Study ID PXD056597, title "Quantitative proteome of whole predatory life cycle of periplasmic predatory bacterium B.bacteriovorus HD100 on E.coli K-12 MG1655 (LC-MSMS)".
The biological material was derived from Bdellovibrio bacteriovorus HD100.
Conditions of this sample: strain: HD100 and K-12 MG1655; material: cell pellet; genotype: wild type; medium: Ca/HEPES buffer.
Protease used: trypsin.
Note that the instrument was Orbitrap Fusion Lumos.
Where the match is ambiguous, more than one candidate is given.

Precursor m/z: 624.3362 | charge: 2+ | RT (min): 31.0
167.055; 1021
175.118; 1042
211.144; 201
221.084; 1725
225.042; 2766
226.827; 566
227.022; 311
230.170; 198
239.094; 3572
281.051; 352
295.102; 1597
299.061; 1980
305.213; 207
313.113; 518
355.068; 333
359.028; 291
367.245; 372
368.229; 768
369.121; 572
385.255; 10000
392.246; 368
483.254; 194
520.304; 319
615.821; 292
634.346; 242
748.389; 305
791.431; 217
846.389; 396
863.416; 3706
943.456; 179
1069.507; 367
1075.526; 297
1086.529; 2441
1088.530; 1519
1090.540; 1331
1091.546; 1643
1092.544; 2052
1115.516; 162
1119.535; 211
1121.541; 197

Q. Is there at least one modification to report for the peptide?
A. Yes, the following: a TMTpro tag on the N-terminus.

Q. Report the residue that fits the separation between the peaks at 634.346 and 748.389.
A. A difference of 114.043 is observed; it matches asparagine (N), residue mass 114.043.

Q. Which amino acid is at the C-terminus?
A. Arginine, symbol R.

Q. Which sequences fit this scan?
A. (tmtpro)-SQNNDPIR - confident

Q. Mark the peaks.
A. 175.118 -> y(1), 385.255 -> y(3), 392.246 -> b(1), 520.304 -> b(2), 634.346 -> b(3), 748.389 -> b(4), 863.416 -> b(5), 367.245 -> y(3)-18, 368.229 -> y(3)-17, 483.254 -> y(4)-17, 846.389 -> b(5)-17, 615.821 -> p-17(2+), 305.213 -> whole tag

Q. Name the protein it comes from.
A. Peptidase S1 domain-containing protein (Bd0072, Q6MRK6), residues 139 to 146.

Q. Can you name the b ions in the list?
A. b1, b2, b3, b4 and b5.

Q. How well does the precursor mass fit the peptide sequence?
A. Error in ppm: -1.0 (calculated m/z 624.3368).